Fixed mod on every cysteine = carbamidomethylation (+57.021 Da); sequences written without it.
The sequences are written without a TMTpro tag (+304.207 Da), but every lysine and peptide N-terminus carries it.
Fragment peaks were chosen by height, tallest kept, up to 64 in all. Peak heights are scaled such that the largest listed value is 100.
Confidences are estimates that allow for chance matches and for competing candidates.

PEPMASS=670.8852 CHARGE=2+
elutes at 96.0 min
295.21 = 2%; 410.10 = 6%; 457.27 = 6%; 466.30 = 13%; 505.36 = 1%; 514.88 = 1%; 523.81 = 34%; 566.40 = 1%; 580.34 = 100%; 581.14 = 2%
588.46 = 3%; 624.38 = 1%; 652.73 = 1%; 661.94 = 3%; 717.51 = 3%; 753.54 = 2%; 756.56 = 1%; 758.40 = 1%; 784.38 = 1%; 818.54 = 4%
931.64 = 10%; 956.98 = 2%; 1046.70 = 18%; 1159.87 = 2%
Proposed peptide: LGIETIDLY 0.99
Mods: only the fixed ones; Theoretical neutral mass: 1339.7560 Da; Matched intensity: 26%; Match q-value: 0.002; Protein match: Aldo/keto reductase (DEJ50_23275, A0A5P2DB39); Protein positions: 130-138; Measured neutral mass: 1339.756 Da; Peptide ends: one end was not made by the enzyme
Identified fragments:
295.21 = 2% y2; 410.10 = 6% y3; 457.27 = 6% b2-H2O; 466.30 = 13% n/a; 505.36 = 1% y4-H2O; 514.88 = 1% n/a; 523.81 = 34% n/a; 566.40 = 1% n/a; 580.34 = 100% n/a; 581.14 = 2% n/a
588.46 = 3% b3; 624.38 = 1% n/a; 652.73 = 1% n/a; 661.94 = 3% precursor-H2O²⁺; 717.51 = 3% b4; 753.54 = 2% n/a; 756.56 = 1% n/a; 758.40 = 1% n/a; 784.38 = 1% n/a; 818.54 = 4% b5
931.64 = 10% b6; 956.98 = 2% n/a; 1046.70 = 18% b7; 1159.87 = 2% n/a

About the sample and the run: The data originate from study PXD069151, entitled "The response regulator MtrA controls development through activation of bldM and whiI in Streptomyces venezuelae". Sample organism: Streptomyces venezuelae. Sample details: strain: NRRL B-65442; material: mycelium from agar colonies; time: 5 days; mixed channels: wild type and mtrA deletion, each on MYM agar and R2YE agar; genome: NZ_CP018074.1. Protein digestion was performed with trypsin. Acquisition details: instrument Orbitrap Eclipse, fragmentation CID. Fragment m/z values are accurate only to about 0.5.